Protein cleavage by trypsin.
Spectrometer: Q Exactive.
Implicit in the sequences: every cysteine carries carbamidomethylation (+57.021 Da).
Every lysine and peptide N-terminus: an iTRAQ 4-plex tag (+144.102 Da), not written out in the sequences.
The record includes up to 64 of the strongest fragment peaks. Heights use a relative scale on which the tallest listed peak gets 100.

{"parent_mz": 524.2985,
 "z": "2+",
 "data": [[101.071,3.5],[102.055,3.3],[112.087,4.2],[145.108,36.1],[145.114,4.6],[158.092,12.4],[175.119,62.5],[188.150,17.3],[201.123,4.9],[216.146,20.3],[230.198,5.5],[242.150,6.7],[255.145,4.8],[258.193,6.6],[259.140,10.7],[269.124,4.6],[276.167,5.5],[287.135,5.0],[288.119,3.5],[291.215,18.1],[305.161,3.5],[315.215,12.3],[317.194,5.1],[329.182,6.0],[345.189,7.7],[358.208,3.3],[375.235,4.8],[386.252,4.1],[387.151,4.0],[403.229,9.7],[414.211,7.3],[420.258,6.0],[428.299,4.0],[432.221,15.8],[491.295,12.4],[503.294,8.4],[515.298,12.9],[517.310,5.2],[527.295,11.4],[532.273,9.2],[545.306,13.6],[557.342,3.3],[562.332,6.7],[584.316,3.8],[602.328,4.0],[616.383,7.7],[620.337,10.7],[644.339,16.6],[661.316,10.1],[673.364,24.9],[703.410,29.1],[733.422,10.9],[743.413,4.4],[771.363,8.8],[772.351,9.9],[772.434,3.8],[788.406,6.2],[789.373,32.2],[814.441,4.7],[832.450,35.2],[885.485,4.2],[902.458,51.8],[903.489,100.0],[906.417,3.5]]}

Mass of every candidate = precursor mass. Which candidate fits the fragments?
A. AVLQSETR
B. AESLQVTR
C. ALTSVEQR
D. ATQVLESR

Choose B, AESLQVTR.

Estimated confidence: 99%
Peak labels: 175.119 = y_1, 145.108 = intact tag, 832.450 = y_7, 703.410 = y_6, 673.364 = b_5, 216.146 = b_1, 188.150 = a_1, 432.221 = b_3, 545.306 = b_4, 515.298 = prec-18^2+, 158.092 = y_1-17, 527.295 = b_4-18, 259.140 = y_2-17, 503.294 = y_4, 345.189 = b_2, 616.383 = y_5, 414.211 = b_3-18, 242.150 = int LQ, 329.182 = int SLQ, 276.167 = y_2, 517.310 = a_4, 317.194 = a_2, 201.123 = int SL, 375.235 = y_3, 814.441 = y_7-18, 112.087 = immonium R-17, 772.434 = b_6, 101.071 = immonium Q, 358.208 = y_3-17, 102.055 = immonium E